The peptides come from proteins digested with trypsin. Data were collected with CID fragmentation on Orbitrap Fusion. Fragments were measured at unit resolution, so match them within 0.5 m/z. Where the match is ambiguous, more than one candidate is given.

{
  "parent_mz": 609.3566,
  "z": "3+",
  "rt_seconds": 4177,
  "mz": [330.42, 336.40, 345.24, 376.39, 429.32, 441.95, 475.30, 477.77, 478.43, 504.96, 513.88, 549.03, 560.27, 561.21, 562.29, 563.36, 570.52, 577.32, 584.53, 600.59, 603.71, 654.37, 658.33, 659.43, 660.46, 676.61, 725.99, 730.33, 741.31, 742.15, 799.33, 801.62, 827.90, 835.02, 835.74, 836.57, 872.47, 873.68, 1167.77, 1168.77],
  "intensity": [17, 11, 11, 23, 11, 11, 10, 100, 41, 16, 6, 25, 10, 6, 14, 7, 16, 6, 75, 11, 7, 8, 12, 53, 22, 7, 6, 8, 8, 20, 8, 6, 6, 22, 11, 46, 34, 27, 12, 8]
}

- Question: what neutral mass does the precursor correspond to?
  With 1.00728 as the proton mass, (m/z − 1.00728) × 3 = 1825.048 Da.

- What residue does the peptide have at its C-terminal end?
  K, lysine.

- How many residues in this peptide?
  14 residues in total.

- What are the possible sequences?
  [+229.1629]-DGLRPADAAAPSVK[+229.1629]
Certainty: 99%

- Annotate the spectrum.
  477.77: b7 2+; 584.53: b10 2+; 659.43: y4; 872.47: y7; 549.03: b9 2+; 376.39: y1; 660.46: y4 13C; 330.42: y4 2+; 562.29: y3; 1167.77: b10; 336.40: b4 2+; 345.24: b1; 475.30: y2; 730.33: y5; 741.31: y13 2+; 654.37: b4-NH3; 1168.77: b10 13C; 676.61: b12 2+; 563.36: y3 13C; 603.71: parent-H2O 3+; 801.62: y6; 725.99: b13 2+

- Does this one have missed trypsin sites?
  Count: 0.

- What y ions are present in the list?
  y1, y2, y3, y4, y5, y6, y7 and y13.

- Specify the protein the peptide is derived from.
  Ubiquitin-like domain-containing protein (PAPYR_2218, A0ABQ8UPV4), residues 82 to 95.